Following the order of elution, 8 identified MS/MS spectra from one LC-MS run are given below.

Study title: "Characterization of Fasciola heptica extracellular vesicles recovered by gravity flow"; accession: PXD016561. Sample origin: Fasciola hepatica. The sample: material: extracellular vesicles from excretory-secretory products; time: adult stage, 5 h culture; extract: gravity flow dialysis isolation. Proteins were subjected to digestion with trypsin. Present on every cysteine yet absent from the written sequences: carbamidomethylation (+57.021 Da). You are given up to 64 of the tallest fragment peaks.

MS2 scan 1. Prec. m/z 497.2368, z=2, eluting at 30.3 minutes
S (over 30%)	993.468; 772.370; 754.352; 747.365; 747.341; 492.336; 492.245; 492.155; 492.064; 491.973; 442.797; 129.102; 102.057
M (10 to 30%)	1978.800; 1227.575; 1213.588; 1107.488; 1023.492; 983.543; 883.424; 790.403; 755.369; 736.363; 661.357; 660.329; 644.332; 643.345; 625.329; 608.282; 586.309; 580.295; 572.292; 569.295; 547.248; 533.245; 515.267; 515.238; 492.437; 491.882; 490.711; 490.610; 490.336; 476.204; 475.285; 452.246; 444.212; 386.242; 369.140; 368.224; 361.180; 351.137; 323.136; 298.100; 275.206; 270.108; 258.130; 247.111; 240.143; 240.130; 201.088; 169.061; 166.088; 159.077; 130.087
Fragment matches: 361.18 = y3 +GER, 476.20 = y4 +D, 547.25 = y5 +A, 660.33 = y6 +L, 747.37 = y7 +S, 247.11 = b2 +VM[Oxidation], 569.30 = b6-CH4SO, 993.47 = prec
What it could be:
* VM[Oxidation]SLADGER | 0.90
Modified residues: oxidation on M2 | Calculated monoisotopic mass: 992.4597 Da | Cleavages seen: 5 of 8 | Protein's organism: Fasciola hepatica | Order not shown by the fragments: V1-M2, G7-R9

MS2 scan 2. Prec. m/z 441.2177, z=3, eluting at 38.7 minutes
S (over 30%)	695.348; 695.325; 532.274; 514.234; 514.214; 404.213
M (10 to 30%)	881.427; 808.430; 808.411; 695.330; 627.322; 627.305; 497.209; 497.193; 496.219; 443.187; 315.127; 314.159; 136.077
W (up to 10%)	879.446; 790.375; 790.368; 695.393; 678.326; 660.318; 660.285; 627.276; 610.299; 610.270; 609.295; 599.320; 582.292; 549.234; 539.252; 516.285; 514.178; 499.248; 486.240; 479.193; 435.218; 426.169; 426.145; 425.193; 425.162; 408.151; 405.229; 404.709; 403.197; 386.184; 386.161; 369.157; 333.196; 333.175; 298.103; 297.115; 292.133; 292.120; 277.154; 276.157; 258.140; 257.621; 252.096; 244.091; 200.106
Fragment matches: 276.16 = y2 +EK, 333.18 = y3 +G, 404.21 = y4 +A, 532.27 = y5 +Q, 695.33 = y6 +Y, 808.41 = y7 +L, 404.71 = y7 2+, 879.45 = y8 +A, 244.09 = b2 +QD, 315.13 = b3 +A, 443.19 = b4 +Q, 514.23 = b5 +A, 627.31 = b6 +L, 790.38 = b7 +Y, 258.14 = y2-H2O, 297.12 = b3-H2O, 298.10 = b3-NH3, 426.17 = b4-NH3, 496.22 = b5-H2O, 497.19 = b5-NH3, 609.30 = b6-H2O, 610.27 = b6-NH3, 435.22 = prec-H2O 3+, 277.15 = internal LY, 386.16 = internal DAQA, 136.08 = imm Y
What it could be:
* QDAQALYQAGEK | 0.99
Modified residues: none | Calculated monoisotopic mass: 1320.6310 Da | Cleavages seen: 9 of 11 | Protein's organism: Fasciola hepatica | Order not shown by the fragments: Q1-D2, E11-K12

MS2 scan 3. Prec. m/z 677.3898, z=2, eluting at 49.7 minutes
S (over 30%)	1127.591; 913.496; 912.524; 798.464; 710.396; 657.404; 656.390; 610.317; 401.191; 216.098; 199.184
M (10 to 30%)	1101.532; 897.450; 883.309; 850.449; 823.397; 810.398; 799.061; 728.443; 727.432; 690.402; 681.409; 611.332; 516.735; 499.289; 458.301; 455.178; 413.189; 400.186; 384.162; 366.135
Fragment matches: 458.30 = y4, 656.39 = y6 +PT, 727.43 = y7 +A, 798.46 = y8 +A, 912.52 = y9 +N, 1127.59 = y11 +SQ, 710.40 = y7-NH3, 610.32 = b6-NH3, 199.18 = a2, 216.10 = internal SQ
What it could be:
* LISQNAAPTPTLK | 0.99
Modified residues: none | Calculated monoisotopic mass: 1352.7664 Da | Cleavages seen: 6 of 12 | Protein's organism: Fasciola hepatica | Order not shown by the fragments: S3-Q4, P8-T9, P10-K13

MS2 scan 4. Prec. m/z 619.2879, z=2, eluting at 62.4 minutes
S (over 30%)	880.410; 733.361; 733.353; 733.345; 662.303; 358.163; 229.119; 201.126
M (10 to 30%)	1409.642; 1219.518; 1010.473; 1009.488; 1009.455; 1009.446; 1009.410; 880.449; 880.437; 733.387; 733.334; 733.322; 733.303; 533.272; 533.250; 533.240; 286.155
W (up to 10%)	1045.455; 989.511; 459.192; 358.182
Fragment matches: 533.27 = y5, 662.30 = y6 +E, 733.35 = y7 +A, 880.41 = y8 +F, 1009.46 = y9 +E, 229.12 = b2 +DI, 358.16 = b3 +E, 1045.46 = b10-H2O, 201.13 = a2
What it could be:
* DIEFAESDVGR | 0.99
Modified residues: none | Calculated monoisotopic mass: 1236.5622 Da | Cleavages seen: 5 of 10 | Protein's organism: Fasciola hepatica | Order not shown by the fragments: D1-I2, S7-R11

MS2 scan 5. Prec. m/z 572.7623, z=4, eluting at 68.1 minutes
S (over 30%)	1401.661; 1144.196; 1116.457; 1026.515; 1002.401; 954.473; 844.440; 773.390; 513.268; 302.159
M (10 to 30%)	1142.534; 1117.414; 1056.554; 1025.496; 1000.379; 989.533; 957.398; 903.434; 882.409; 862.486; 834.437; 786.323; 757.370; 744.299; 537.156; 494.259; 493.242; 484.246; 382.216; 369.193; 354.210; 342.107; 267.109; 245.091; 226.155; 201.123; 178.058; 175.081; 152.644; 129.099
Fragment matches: 493.24 = y4, 954.47 = y8, 1025.50 = y9 +A, 513.27 = y9 2+, 1401.66 = y12 +DNF, 1002.40 = b9, 1116.46 = b10 +N, 382.22 = b4-NH3
What it could be:
* GKNVDEDEDNFAGEFKGNFR | 0.90
Modified residues: none | Calculated monoisotopic mass: 2287.0142 Da | Cleavages seen: 6 of 19 | Protein's organism: Fasciola hepatica | Order not shown by the fragments: G1-E8, G13-K16, G17-R20

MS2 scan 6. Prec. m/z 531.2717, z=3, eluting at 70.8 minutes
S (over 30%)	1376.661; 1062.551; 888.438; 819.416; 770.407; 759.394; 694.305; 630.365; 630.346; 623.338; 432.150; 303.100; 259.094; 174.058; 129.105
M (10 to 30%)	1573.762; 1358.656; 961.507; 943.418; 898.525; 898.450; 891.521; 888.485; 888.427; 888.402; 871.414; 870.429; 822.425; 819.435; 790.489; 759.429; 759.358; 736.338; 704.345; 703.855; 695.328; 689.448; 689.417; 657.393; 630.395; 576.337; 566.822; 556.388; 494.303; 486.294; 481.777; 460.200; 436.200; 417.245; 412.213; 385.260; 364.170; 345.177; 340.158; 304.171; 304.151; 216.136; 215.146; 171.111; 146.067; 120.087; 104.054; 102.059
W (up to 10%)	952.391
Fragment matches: 494.30 = y4, 623.34 = y5 +E, 770.41 = y6 +F, 1376.66 = y11, 216.14 = b2 +SK, 345.18 = b3 +E, 460.20 = b4 +D, 694.31 = b6 +AY, 1358.66 = y11-H2O
What it could be:
* SKEDAYKFESFIK | 0.99
Modified residues: none | Calculated monoisotopic mass: 1590.7930 Da | Cleavages seen: 7 of 12 | Order not shown by the fragments: S1-K2, A5-Y6, S10-K13

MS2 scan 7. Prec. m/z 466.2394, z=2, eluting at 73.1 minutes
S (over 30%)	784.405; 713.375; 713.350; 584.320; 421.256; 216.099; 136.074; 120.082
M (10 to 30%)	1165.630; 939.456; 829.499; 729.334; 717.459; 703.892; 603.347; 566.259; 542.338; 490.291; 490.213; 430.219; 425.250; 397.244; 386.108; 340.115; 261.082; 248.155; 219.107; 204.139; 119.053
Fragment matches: 421.26 = y3 +VFR, 584.32 = y4 +Y, 713.35 = y5 +E, 784.41 = y6 +A, 120.08 = imm F, 136.07 = imm Y
What it could be:
* FAEYVFR | 0.99
Modified residues: none | Calculated monoisotopic mass: 930.4600 Da | Cleavages seen: 4 of 6 | Protein's organism: Fasciola hepatica | Order not shown by the fragments: V5-R7

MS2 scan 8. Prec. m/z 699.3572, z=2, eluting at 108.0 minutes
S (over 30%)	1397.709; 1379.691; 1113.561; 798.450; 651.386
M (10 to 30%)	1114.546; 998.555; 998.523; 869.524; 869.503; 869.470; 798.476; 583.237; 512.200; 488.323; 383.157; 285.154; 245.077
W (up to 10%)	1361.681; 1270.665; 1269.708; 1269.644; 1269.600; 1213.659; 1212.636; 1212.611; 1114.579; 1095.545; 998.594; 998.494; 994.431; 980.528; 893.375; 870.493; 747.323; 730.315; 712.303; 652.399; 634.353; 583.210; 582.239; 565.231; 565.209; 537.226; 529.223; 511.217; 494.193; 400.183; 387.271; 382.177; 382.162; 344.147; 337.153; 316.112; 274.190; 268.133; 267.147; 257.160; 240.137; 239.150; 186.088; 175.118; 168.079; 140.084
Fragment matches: 175.12 = y1 +R, 274.19 = y2 +V, 387.27 = y3 +L, 488.32 = y4 +T, 651.39 = y5 +Y, 798.45 = y6 +F, 869.50 = y7 +A, 998.52 = y8 +E, 1113.56 = y9 +D, 1212.64 = y10 +V, 1269.64 = y11 +G, 186.09 = b2 +QG, 285.15 = b3 +V, 400.18 = b4 +D, 529.22 = b5 +E, 747.32 = b7 +AF, 634.35 = y5-NH3, 980.53 = y8-H2O, 1095.55 = y9-H2O, 168.08 = b2-H2O, 267.15 = b3-H2O, 268.13 = b3-NH3, 382.18 = b4-H2O, 383.16 = b4-NH3, 511.22 = b5-H2O, 512.20 = b5-NH3, 583.24 = b6-NH3, 730.32 = b7-NH3, 893.38 = b8-NH3, 994.43 = b9-NH3, 257.16 = a3, 1397.71 = prec, 245.08 = internal DE, 316.11 = internal DEA, 344.15 = internal VDE
What it could be:
* QGVDEAFYTLVR | 0.99
Modified residues: none | Calculated monoisotopic mass: 1396.6987 Da | Cleavages seen: 11 of 11 | Protein's organism: Fasciola hepatica | Order not shown by the fragments: none